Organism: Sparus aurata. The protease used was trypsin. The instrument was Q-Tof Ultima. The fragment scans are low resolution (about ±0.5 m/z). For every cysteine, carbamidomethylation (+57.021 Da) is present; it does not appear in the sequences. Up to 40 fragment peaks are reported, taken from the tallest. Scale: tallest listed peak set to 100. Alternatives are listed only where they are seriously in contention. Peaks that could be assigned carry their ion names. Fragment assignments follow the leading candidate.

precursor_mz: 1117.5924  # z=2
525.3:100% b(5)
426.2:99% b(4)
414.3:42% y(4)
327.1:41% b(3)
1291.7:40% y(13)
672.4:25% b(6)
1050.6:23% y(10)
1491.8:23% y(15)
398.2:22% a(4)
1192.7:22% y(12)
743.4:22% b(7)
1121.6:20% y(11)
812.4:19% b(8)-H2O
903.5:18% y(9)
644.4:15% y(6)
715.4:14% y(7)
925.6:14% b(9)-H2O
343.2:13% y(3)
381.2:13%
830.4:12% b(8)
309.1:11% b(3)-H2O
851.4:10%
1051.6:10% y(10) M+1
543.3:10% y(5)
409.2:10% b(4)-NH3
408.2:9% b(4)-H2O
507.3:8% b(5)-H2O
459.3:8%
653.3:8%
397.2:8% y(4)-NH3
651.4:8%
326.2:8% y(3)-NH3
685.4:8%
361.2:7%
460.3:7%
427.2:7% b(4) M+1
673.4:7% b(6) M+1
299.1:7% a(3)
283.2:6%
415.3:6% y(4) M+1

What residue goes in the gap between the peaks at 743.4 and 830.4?
Peak-to-peak difference 87.0; matches serine (S), residue mass 87.0.

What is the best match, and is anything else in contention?
(+28.03)-SPNVVFASIVAAFSTATEAPAR (highly likely)

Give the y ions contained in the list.
y3, y4, y5, y6, y7, y9, y10, y11, y12, y13 and y15.

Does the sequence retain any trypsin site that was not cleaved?
No, none.